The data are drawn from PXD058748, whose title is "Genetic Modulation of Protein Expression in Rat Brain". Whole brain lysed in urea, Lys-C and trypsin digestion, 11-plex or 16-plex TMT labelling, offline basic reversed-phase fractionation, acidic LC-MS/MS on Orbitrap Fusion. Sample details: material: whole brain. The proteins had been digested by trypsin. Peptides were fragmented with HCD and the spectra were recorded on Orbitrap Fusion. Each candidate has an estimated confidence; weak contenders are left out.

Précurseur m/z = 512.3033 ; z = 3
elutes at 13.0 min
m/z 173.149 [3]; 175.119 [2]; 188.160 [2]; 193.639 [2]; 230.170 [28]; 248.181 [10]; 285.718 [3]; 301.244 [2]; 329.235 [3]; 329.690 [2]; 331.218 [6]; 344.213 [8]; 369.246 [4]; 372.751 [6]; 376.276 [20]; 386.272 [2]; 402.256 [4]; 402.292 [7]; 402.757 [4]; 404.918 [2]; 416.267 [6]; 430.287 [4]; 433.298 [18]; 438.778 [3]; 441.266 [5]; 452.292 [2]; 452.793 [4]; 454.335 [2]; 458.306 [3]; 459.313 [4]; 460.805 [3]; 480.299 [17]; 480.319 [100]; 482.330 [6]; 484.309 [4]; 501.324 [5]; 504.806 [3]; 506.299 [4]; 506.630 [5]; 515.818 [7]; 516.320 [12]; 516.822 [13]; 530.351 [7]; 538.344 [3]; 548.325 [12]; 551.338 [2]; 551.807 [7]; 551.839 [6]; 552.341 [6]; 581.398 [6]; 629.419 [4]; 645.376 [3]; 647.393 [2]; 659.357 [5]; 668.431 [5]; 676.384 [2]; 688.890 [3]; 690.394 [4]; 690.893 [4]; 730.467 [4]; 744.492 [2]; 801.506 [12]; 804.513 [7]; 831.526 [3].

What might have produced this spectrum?
[TMT6plex]-RIVSSSQDGK[TMT6plex], very strong

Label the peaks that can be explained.
m/z 376.28: y1
m/z 433.30: y2
m/z 548.33: y3
m/z 676.38: y4
m/z 386.27: b1
m/z 193.64: b1^2
m/z 551.81: b8^2
m/z 416.27: y2-17
m/z 659.36: y4-17
m/z 329.69: y4-18^2
m/z 482.33: b2-17
m/z 581.40: b3-17
m/z 668.43: b4-17
m/z 506.30: parent-18^3
m/z 506.63: parent-17^3
m/z 230.17: tag ion